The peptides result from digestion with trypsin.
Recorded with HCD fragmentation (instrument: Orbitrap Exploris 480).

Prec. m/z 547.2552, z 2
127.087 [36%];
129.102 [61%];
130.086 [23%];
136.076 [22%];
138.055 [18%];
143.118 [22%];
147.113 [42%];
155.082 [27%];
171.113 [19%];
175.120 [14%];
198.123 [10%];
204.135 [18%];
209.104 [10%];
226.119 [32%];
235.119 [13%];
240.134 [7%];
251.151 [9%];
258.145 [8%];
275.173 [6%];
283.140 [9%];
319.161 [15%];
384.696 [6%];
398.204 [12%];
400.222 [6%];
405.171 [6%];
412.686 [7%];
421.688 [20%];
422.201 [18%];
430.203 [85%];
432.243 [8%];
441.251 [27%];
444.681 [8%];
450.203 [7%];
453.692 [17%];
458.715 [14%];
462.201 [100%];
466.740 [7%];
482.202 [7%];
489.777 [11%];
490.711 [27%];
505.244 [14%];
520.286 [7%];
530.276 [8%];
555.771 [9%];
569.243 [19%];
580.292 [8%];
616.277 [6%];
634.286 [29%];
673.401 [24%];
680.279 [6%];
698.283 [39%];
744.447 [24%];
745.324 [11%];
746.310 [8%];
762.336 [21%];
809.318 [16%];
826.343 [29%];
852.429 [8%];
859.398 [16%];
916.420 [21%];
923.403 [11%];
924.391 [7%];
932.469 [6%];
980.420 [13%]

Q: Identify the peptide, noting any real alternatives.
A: LGPQEM[Oxidation]M[Oxidation]QK
How sure: 99%

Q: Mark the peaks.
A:
y1-H2O: 129.102
y1-NH3: 130.086
a2: 143.118
y1: 147.113
b2: 171.113
y2-NH3: 258.145
y2: 275.173
int(GPQ): 283.140
y7-CH4SO^2: 430.203
y7-NH3^2: 453.692
y8-CH4SO^2: 458.715
y7^2: 462.201
y8-NH3^2: 482.202
y8^2: 490.711
y4-CH4SO: 505.244
y4: 569.243
y5-CH4SO: 634.286
y5-H2O: 680.279
y5: 698.283
y6-NH3: 809.318
y6: 826.343
y7-CH4SO: 859.398
y8-CH4SO: 916.420
y7: 923.403
y8: 980.420

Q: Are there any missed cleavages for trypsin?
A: It has none.

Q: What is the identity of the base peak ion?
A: The identity of the m/z 462.201 peak is y7^2: the last 7 residues (PQEMMQK), charge 2+.

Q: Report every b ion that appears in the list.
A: b2.

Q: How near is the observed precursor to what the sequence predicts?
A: Compared with the calculated m/z (547.2545), the error amounts to +1.4 ppm.